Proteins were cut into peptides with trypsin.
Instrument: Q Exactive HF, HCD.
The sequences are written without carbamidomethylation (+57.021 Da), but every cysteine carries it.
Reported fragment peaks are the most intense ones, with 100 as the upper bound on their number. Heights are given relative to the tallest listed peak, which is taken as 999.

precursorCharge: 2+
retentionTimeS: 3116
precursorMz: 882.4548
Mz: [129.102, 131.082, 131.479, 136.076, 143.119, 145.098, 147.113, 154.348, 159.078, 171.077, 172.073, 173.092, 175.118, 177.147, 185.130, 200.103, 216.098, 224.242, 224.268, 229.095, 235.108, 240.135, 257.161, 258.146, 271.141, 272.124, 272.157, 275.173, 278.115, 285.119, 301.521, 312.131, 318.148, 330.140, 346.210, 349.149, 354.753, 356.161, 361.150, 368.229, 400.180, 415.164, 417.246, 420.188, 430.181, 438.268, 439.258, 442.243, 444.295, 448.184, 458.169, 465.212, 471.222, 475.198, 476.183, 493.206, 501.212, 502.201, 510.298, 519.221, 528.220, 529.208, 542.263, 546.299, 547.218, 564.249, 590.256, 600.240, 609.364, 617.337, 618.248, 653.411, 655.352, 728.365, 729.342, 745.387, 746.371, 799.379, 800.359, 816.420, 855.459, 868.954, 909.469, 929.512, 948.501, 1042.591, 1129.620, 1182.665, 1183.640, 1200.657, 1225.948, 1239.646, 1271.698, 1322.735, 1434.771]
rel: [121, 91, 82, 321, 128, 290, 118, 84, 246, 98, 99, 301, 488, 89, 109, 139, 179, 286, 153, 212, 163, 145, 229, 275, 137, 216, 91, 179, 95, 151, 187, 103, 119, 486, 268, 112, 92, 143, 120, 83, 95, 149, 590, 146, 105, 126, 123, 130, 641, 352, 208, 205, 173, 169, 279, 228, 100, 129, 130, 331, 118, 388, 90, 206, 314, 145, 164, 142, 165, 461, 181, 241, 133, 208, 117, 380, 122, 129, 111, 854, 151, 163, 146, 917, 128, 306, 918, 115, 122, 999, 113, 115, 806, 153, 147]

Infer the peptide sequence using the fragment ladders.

From precursor m/z 882.4548 and charge 2+, the neutral mass comes to 1762.895 Da.

y series from the C-terminal end, starting value H2O + H+ (19.018):
y1 147.113: +128.095 = K
y2 275.173: +128.060 = Q
y3 346.210: +71.037 = A
y4 417.246: +71.036 = A
y5 546.299: +129.053 = E
y6 617.337: +71.038 = A
y7 745.387: +128.050 = Q
y8 816.420: +71.033 = A
y9 929.512: +113.092 = L/I
y10 1042.591: +113.079 = L/I
y11 1129.620: +87.029 = S
y12 1200.657: +71.037 = A
y13 1271.698: +71.041 = A
y14 1434.771: +163.073 = Y
Gap from the last y ion to MH+: 329.13 = a gap that this step does not resolve

Start at 1.007 (a proton) and follow the b series from the N-terminus:
b2 159.078: +158.071 = a mass that would fit A + S, or G + T
b3 216.098: +57.020 = G
b4 330.140: +114.042 = N
b5 493.206: +163.066 = Y
b6 564.249: +71.043 = A

What the steps support is (158.071 Da)GNYAASLLAQAEAAQK; they leave the rest open. Read L as L or I.

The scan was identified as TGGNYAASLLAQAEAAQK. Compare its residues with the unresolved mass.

158.071: TG, 158.069 by calculation
Peptide mass: 1762.885 Da (calculated).

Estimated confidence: 0.99
Ion assignments:
* 147.113 = y1
* 275.173 = y2
* 346.210 = y3
* 417.246 = y4
* 546.299 = y5
* 617.337 = y6
* 745.387 = y7
* 816.420 = y8
* 929.512 = y9
* 1042.591 = y10
* 1129.620 = y11
* 1200.657 = y12
* 1271.698 = y13
* 1434.771 = y14
* 159.078 = b2
* 216.098 = b3
* 330.140 = b4
* 493.206 = b5
* 564.249 = b6
* 129.102 = y1-H2O
* 257.161 = y2-H2O
* 258.146 = y2-NH3
* 728.365 = y7-NH3
* 799.379 = y8-NH3
* 1182.665 = y12-H2O
* 1183.640 = y12-NH3
* 312.131 = b4-H2O
* 475.198 = b5-H2O
* 476.183 = b5-NH3
* 547.218 = b6-NH3
* 618.248 = b7-NH3
* 131.082 = a2
* 465.212 = a5
* 172.073 = int GN
* 185.130 = int LA
* 200.103 = int AQ
* 229.095 = int GGN
* 235.108 = int YA
* 271.141 = int AQA
* 272.124 = int AEA
* 278.115 = int NY
* 349.149 = int NYA
* 420.188 = int NYAA
* 136.076 = Imm-Y